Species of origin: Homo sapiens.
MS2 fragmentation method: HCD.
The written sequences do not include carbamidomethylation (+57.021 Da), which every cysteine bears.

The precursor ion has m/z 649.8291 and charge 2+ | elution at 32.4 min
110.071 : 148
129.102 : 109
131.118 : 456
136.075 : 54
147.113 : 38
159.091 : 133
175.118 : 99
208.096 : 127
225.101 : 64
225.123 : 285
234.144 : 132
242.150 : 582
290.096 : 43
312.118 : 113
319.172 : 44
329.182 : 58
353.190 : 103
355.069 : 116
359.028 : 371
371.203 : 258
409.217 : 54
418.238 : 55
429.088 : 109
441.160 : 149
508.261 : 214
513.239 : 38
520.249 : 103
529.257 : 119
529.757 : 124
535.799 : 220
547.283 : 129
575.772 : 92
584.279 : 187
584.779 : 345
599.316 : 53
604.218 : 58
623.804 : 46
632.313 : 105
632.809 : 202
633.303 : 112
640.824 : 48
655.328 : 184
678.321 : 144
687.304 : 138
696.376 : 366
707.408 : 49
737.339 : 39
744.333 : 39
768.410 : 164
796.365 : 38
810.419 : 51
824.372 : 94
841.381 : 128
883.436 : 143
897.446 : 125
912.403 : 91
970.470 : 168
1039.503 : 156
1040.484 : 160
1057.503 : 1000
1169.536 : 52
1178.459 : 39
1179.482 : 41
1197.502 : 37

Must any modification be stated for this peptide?
None.

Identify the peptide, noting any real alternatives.
LQSSDLFHHSK
Certainty: 99%

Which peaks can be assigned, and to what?
147.113 y1 | 234.144 y2 | 371.203 y3 | 508.261 y4 | 655.328 y5 | 768.410 y6 | 883.436 y7 | 970.470 y8 | 1057.503 y9 | 529.257 y9²⁺ | 242.150 b2 | 329.182 b3 | 129.102 y1-H2O | 353.190 y3-H2O | 1040.484 y9-NH3 | 520.249 y9-H2O²⁺ | 584.279 y10-H2O²⁺ | 225.123 b2-NH3 | 640.824 precursor-H2O²⁺ | 290.096 SSD internal | 110.071 immonium H | 529.757 y9²⁺ 13C

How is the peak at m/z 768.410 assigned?
Ion y6 is the peak at m/z 768.410: the last 6 residues (LFHHSK), charge 1+.

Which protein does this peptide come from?
Procollagen-lysine,2-oxoglutarate 5-dioxygenase 1 (PLOD1, Q02809), residues 466 to 476.

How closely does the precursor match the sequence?
m/z (calc) = 649.8280; error = +1.7 ppm.

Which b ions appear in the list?
b2 and b3.